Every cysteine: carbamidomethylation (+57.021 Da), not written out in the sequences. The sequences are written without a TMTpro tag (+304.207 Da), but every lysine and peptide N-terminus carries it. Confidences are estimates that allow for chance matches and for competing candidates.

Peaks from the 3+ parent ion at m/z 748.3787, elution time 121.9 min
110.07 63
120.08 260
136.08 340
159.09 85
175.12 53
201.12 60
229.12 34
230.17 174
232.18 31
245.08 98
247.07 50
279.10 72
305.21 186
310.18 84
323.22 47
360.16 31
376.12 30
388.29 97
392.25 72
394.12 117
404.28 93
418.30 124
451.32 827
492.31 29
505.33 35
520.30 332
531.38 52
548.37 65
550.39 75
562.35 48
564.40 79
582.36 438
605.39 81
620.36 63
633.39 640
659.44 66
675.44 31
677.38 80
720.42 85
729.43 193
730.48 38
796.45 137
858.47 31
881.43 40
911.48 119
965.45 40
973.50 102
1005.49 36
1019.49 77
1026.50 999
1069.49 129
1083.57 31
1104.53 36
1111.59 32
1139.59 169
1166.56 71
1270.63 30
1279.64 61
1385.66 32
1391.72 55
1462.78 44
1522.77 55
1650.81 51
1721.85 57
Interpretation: SQLYDDLMDEFMK, probability 99%
Mods: only the fixed ones; Monoisotopic mass: 2242.1147 Da; Mass error: -0.2 ppm; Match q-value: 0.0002; Protein match: NAD-dependent malic enzyme, mitochondrial (Me2, Q99KE1); Observed mass: 2242.114 Da
Peaks accounted for:
imm(F)	120.08
imm(Y)	136.08
DL-CO internal	201.12
DL internal	229.12
DE internal	245.08
MD internal	247.07
YD internal	279.10
whole tag	305.21
DLM internal	360.16
MDE internal	376.12
b1	392.25
YDD internal	394.12
y1	451.32
a2	492.31
b2	520.30
y2	582.36
a3	605.39
b3	633.39
y3	729.43
b4	796.45
y4	858.47
b5	911.48
y5	973.50
b6	1026.50
y6	1104.53
a7	1111.59
b7	1139.59
b8	1270.63
b9	1385.66

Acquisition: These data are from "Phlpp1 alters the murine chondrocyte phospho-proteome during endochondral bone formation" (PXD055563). The sample is from Mus musculus. Experimental condition: material: chondrocytes; extract: total protein (unenriched); fraction: 02. Cleavage enzyme: trypsin. The peptides were measured on Orbitrap Fusion Lumos.